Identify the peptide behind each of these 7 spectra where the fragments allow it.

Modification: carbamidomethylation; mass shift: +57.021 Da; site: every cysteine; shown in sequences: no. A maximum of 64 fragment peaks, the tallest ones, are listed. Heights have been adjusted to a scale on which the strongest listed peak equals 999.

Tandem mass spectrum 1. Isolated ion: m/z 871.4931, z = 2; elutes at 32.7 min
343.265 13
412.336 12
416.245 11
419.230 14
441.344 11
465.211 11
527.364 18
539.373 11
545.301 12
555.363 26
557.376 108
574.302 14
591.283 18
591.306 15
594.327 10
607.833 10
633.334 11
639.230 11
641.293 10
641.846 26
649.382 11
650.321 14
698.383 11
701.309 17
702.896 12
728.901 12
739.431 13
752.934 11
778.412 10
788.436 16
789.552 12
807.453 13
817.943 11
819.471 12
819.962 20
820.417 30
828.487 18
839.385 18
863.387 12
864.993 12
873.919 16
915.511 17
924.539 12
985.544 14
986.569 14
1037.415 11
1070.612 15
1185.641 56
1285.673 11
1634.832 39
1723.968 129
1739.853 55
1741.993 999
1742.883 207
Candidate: KLVVDTTANQDPLVTK 90%
Calculated monoisotopic mass: 1740.9622 Da
Backbone bonds with an ion: 8 of 15
Ions assigned: y5+ 557.376, y9+ 985.544, y11++ 594.327, y15++ 807.453, b5+ 555.363, b8+ 828.487, b10+ 1070.612, b11+ 1185.641, b12++ 641.846, b13++ 698.383, y5-H2O+ 539.373, b7-H2O+ 739.431, b9-H2O+ 924.539, b12-NH3++ 633.334, a5+ 527.364, prec+ 1741.993

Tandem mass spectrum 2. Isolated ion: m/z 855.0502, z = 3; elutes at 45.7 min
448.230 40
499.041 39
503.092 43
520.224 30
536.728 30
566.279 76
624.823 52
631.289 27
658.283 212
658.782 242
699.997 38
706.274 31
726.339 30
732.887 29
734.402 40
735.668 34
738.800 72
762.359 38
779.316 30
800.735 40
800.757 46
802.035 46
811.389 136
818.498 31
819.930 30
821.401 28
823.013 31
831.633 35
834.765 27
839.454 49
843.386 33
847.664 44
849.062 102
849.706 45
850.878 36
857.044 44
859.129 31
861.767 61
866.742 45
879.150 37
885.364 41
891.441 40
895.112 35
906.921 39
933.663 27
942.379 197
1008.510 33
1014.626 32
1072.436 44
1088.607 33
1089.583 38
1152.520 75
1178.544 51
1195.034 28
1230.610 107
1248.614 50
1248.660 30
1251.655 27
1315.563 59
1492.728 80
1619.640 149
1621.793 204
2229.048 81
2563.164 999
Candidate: FLADRLVEGSCPFEGCNYDSAR 90%
Calculated monoisotopic mass: 2562.1268 Da
Backbone bonds with an ion: 8 of 21
Ions assigned: y4+ 448.230, y7+ 885.364, y8+ 942.379, y11+ 1315.563, y11++ 658.283, y14+ 1619.640, b10+ 1088.607, b11+ 1248.614, b11++ 624.823, b13+ 1492.728, b14+ 1621.793, b14++ 811.389, b21++ 1195.034, b11-H2O+ 1230.610, prec-H2O+++ 849.062, prec+ 2563.164, y11++ iso1 658.782

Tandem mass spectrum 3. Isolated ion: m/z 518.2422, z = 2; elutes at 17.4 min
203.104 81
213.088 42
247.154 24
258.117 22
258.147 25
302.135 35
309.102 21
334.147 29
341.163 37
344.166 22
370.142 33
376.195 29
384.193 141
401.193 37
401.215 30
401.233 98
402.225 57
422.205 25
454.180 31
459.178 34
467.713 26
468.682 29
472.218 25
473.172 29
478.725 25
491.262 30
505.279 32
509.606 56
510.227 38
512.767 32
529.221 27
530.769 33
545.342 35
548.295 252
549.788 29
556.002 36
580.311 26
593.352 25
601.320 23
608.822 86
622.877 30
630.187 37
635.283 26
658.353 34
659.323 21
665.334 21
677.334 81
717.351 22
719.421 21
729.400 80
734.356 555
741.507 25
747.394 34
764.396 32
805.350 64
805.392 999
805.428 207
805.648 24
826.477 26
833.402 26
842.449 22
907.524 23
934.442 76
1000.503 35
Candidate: TEAGEFPER 99%
Calculated monoisotopic mass: 1034.4669 Da
Backbone bonds with an ion: 6 of 8
Ions assigned: y3+ 401.215, y4+ 548.295, y5+ 677.334, y6+ 734.356, y7+ 805.392, y8+ 934.442, y8++ 467.713, b3+ 302.135, b6+ 635.283, y3-NH3+ 384.193, y5-H2O+ 659.323, b2-H2O+ 213.088, a2+ 203.104

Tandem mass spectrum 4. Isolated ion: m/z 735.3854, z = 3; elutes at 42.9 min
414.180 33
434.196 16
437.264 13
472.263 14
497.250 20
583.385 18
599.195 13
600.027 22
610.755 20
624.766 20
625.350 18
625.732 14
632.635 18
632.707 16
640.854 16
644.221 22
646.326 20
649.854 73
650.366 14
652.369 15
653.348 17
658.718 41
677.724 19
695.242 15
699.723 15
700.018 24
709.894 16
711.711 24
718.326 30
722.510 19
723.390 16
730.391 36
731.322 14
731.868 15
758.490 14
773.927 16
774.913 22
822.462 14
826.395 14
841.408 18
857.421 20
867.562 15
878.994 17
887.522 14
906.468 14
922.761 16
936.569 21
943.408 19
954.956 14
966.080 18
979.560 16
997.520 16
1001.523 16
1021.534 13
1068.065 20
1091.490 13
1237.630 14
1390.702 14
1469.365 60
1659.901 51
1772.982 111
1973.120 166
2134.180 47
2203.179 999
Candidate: ACTVLLRGPSKDFINEVER 90%
Calculated monoisotopic mass: 2203.1419 Da
Backbone bonds with an ion: 8 of 18
Ions assigned: y5+ 646.326, y7+ 906.468, y12+ 1390.702, y14+ 1659.901, y15+ 1772.982, y17+ 1973.120, y18+++ 711.711, b12++ 649.854, b13++ 723.390, b4-H2O+ 414.180, b12-H2O++ 640.854

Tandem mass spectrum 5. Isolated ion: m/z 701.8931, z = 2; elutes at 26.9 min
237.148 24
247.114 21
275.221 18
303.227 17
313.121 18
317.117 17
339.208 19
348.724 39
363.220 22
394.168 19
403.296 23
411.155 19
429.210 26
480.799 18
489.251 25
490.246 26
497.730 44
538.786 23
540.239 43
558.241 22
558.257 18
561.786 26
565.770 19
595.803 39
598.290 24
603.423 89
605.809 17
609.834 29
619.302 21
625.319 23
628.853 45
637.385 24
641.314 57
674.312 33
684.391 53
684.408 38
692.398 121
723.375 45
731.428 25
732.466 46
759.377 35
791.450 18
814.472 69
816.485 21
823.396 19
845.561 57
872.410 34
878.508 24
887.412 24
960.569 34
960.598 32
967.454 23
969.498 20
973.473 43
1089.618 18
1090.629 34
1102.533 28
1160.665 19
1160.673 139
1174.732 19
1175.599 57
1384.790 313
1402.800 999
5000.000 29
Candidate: ELAEDIESLKKK 90%
Calculated monoisotopic mass: 1401.7715 Da
Backbone bonds with an ion: 9 of 11
Ions assigned: y3+ 403.296, y5+ 603.423, y6+ 732.466, y7+ 845.561, y8+ 960.569, y8++ 480.799, y9+ 1089.618, y10+ 1160.665, y11++ 637.385, b5+ 558.241, b8+ 887.412, y11-NH3++ 628.853, b5-H2O+ 540.239

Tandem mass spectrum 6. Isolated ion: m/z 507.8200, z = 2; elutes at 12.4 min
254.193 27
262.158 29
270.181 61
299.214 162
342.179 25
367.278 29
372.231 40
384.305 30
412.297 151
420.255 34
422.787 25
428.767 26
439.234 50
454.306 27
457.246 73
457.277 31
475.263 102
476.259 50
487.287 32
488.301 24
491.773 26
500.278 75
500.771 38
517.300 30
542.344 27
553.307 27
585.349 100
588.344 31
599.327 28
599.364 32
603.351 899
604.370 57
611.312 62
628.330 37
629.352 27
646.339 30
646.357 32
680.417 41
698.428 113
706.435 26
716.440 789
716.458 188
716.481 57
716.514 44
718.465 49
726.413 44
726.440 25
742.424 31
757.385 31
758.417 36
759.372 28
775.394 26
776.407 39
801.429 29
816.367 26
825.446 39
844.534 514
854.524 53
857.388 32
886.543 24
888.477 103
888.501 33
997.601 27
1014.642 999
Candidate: GLKLISVER 75%
Ions assigned: y5+ 603.351, y6+ 716.440, y7+ 844.534, b3+ 299.214, b4+ 412.297, y5-H2O+ 585.349, y6-H2O+ 698.428, b5-H2O++ 254.193, a4+ 384.305, prec+ 1014.642

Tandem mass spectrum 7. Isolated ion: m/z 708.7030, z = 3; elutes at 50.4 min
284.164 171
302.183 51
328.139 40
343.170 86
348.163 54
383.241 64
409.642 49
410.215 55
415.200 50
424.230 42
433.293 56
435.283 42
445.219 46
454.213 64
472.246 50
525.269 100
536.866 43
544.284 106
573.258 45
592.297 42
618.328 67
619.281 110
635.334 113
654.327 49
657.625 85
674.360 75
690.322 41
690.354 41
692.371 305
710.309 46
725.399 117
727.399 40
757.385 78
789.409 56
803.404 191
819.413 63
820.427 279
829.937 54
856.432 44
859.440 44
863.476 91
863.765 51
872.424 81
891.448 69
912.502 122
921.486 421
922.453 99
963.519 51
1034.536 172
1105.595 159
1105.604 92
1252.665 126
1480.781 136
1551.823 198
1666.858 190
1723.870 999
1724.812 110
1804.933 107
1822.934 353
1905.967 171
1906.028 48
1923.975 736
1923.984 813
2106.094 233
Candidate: SLTVGDAVEFAITQGSDGKTK 99%
Calculated monoisotopic mass: 2123.0746 Da
Backbone bonds with an ion: 13 of 20
Ions assigned: y6+ 635.334, y7+ 692.371, y8+ 820.427, y9+ 921.486, y10+ 1034.536, y11+ 1105.595, y12+ 1252.665, y14+ 1480.781, y15+ 1551.823, y16+ 1666.858, y17+ 1723.870, y18+ 1822.934, y19+ 1923.975, b9+ 872.424, y7-H2O+ 674.360, y8-NH3+ 803.404, y11-H2O++ 544.284, y12-NH3++ 618.328, y18-H2O+ 1804.933, y19-H2O+ 1905.967, b3-H2O+ 284.164, b8-H2O+ 725.399

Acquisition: Sample organism: Arabidopsis thaliana. Recorded for this sample: material: seedlings; time: 10 days; extract: anti-GFP immunoprecipitation. Digestion protease: trypsin. The spectra come from timsTOF Pro, and fragmentation was by CID.